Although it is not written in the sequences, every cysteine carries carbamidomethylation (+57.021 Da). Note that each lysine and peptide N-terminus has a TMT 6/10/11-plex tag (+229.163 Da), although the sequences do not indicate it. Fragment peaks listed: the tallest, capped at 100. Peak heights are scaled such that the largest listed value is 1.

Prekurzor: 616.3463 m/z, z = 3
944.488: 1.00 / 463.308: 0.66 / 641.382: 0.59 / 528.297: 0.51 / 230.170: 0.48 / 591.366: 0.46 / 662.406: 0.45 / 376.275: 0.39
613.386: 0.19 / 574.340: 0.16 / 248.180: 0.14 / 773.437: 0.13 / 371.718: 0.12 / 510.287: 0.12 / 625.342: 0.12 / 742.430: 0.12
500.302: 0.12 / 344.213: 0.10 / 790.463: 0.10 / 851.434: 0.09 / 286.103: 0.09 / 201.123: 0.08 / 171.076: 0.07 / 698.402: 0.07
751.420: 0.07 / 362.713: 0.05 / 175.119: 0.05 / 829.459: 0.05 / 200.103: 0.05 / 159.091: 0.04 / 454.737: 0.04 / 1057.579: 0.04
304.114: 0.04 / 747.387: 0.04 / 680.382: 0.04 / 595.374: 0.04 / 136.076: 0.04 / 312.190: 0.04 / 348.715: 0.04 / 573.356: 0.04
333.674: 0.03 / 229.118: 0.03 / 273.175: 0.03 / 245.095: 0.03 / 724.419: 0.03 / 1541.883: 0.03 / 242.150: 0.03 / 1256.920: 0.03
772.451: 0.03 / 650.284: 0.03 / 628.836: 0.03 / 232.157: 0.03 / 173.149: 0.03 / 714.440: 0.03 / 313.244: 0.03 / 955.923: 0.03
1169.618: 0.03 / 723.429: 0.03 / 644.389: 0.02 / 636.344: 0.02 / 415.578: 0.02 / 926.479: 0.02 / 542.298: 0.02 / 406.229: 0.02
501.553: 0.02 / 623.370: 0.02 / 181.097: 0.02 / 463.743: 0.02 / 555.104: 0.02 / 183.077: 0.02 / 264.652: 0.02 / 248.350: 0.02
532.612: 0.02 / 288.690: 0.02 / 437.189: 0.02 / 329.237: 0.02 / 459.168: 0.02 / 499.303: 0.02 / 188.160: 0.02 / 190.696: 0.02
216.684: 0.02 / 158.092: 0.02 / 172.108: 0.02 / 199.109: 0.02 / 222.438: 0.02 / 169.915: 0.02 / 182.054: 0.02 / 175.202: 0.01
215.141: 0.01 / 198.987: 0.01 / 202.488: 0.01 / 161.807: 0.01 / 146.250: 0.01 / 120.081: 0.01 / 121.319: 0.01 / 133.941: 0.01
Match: GGPSLTSDLQAQSK
Confidence in the match: 99%
PTMs: only the fixed ones; Molecular formula: C73[13C]8H137N19[15N]2O27; Explained intensity: 75%; Bonds covered: 11 of 13; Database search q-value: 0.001; Protein match: Vitronectin (VTN, P04004); Location: 94-107; Protein's organism: Homo sapiens; Observed mass: 1846.017 Da
Fragment ions: int. QA-28 (172.108), int. QA (200.103), int. SL (201.123), int. LT (215.141), int. DL (229.118), whole tag (230.170), y2^2 (232.157), int. LQ (242.150), int. TSD-18 (286.103), int. TSD (304.114), b2 (344.213), y1 (376.275), y2 (463.308), a4 (500.302), b4-18 (510.287), b4 (528.297), y3-18 (573.356), y3-17 (574.340), y3 (591.366), a5 (613.386), b5-18 (623.370), b5 (641.382), y4-18 (644.389), y4 (662.406), b6-18 (724.419), b6 (742.430), y5-18 (772.451), y5-17 (773.437), y5 (790.463), b7 (829.459), b8-18 (926.479), b8 (944.488), b9 (1057.579)

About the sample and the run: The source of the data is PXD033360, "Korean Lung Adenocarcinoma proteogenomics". The sample was sourced from Homo sapiens. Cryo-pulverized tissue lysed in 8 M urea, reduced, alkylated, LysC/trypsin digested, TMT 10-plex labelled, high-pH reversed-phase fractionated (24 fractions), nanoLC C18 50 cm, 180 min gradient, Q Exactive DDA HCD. The sample: material: lung tissue; clinical group: never-smoker lung adenocarcinoma without EGFR or ALK alteration; extract: tryptic peptides, high-pH reversed-phase fraction, global proteome; fraction: 12. Proteolytic enzyme: trypsin. The fragmentation method was HCD, and the measurements were made on Q Exactive.